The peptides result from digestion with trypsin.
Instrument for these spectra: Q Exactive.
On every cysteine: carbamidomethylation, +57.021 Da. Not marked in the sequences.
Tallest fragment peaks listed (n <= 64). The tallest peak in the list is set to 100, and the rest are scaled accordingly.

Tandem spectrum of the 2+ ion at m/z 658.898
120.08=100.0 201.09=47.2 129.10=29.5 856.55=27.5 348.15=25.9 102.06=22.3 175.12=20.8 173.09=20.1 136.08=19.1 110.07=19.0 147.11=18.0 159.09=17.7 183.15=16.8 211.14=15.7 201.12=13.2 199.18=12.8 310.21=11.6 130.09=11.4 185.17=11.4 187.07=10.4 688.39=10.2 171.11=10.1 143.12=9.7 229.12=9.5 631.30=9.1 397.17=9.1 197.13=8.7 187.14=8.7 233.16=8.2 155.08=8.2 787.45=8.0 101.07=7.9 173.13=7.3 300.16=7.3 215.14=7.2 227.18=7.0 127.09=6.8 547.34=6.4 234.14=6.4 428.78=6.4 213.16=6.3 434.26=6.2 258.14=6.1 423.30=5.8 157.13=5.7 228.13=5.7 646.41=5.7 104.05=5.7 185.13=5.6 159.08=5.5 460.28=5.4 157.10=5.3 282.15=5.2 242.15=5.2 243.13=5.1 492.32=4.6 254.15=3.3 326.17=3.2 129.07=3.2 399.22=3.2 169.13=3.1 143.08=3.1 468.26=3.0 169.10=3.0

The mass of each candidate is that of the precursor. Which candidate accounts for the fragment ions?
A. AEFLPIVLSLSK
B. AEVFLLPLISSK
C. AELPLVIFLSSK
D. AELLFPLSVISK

Chosen: A (AEFLPIVLSLSK). b and y ions matched: 9 for A, 6 for B, 4 for C and 4 for D.

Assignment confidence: very high
Peak labels: 102.06 is imm. E; 120.08 is imm. F; 129.10 is y1-18; 130.09 is y1-17; 147.11 is y1; 173.09 is a2; 201.09 is b2; 234.14 is y2; 310.21 is int(PIV); 348.15 is b3; 423.30 is int(LPIV); 428.78 is y8^2; 434.26 is y4; 547.34 is y5; 646.41 is y6; 856.55 is y8